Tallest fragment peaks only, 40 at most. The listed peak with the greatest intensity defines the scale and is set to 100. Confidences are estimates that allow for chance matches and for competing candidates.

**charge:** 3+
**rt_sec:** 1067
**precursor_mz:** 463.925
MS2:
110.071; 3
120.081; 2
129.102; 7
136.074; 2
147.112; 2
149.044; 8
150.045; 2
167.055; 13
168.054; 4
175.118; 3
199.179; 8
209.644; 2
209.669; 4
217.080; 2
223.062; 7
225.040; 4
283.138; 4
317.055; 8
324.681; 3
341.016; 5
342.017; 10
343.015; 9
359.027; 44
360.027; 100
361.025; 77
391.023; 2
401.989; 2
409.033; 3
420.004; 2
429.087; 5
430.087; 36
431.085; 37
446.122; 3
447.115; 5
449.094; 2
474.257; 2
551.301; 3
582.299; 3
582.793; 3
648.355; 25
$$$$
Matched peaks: 175.118: y1+ +R, 551.301: y5+, 648.355: y6+ +P, 324.681: y6++, 474.257: y9++ +NGK, 582.299: y11++ +SE, 199.179: a2+, 110.071: imm. H
Candidate: ILSENGKPPAAHR
Estimated probability: 90%
Monoisotopic mass: 1388.7524 Da
Matched intensity: 11%
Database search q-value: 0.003
Neutral mass: 1388.753 Da
Residues the ladder does not order: S3-E4, N5-K7, P9-H12

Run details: The proteins had been digested by trypsin. The instrument used was Q Exactive HF-X.